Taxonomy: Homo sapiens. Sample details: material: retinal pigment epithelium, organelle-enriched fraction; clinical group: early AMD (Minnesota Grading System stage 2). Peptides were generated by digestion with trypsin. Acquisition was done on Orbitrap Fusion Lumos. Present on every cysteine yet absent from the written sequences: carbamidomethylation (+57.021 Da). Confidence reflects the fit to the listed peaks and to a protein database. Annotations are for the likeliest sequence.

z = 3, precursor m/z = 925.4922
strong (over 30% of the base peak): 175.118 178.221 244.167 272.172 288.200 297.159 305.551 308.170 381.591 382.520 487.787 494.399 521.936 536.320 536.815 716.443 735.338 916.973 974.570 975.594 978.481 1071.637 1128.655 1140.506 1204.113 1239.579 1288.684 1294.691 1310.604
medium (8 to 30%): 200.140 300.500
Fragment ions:
mz,ion
175.118,y1
272.172,y2
974.570,y10
487.787,y10^2+
1071.637,y11
536.320,y11^2+
1128.655,y12
1288.684,y13
308.170,b3
978.481,b9
Proposed sequence: AHVPTLTEEQGPLLCGPPGPAPALVPR - 0.90
Mods: only the fixed ones
Chemical formula: C124H200N34O36S
Monoisotopic mass: 2773.4585 Da
Share of listed intensity explained: 39%
Species: Homo sapiens